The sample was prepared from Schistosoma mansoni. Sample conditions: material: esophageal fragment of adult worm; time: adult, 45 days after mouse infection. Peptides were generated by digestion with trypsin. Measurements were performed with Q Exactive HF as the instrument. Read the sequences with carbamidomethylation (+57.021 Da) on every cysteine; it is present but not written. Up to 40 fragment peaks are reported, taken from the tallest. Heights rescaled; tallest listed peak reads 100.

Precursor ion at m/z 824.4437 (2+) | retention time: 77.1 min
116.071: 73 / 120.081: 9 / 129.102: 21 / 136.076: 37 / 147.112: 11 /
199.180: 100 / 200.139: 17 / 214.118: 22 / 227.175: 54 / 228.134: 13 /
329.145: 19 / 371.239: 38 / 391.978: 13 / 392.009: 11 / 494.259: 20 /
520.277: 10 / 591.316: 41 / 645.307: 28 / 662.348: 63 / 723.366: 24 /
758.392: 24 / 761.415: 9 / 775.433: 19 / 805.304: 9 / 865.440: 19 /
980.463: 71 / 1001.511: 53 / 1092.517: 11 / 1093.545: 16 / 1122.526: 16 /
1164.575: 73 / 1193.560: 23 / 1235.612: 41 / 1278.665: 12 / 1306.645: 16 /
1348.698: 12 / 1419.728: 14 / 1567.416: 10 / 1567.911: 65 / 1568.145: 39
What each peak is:
mz,ion
116.071,y1 +P
227.175,b2 +IL
758.392,b7
1001.511,b9 +KD
1164.575,b10 +Y
1348.698,b12 +LA
1419.728,b13 +A
199.180,a2
520.277,internal KDYL
136.076,immonium Y
First choice: ILTSDEVKDYLAAIP
Certainty: confident, 98%
Alternatives: none
Mass error: -2.3 ppm
Intensity explained: 38%
Backbone bonds with an ion: 7 of 14
From protein: Proteasome subunit alpha type (A0A3Q0KH81)
Location: 221-235
Species: Schistosoma mansoni
Precursor neutral mass: 1646.873 Da
Stretches of unproven order: T3-V7, K8-D9, L11-A12
Likely interfering peptide: NVDMSEEMQQDAIDAATQAFEK (3+, m/z 824.36): y1 147.112, b2 214.118, b3 329.145, y4 494.259, y6 723.366, b7 805.304, y8 865.440, y9 980.463, y10 1093.545